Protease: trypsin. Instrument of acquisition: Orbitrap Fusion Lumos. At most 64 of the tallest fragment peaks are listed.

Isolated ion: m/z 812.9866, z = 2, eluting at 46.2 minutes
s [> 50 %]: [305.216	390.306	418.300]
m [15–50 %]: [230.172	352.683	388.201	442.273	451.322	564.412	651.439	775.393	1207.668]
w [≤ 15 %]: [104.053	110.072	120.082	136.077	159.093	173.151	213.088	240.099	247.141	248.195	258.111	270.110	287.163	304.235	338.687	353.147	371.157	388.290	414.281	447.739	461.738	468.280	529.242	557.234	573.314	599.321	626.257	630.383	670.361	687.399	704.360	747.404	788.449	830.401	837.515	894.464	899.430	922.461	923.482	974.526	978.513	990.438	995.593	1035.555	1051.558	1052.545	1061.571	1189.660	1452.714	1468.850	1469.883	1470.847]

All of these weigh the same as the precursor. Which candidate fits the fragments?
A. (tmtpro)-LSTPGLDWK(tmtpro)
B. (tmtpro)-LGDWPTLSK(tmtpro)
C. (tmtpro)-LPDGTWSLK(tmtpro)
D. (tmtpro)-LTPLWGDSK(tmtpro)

(tmtpro)-LPDGTWSLK(tmtpro), choice C. Number of matched b and y ions: 3 for A, 5 for B, 12 for C and 3 for D.

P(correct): 99%
Annotation:
y1 451.322
y2 564.412
y3 651.439
y4 837.515
y6 995.593
y8 1207.668
b1 418.300
b3 630.383
b4 687.399
b5 788.449
b6 974.526
b7 1061.571
y8-18 1189.660
a1 390.306
int. PD 213.088
int. PDG 270.110
int. PDGT 371.157
int. PDGTW 557.234
immonium W 159.093
tag ion 305.216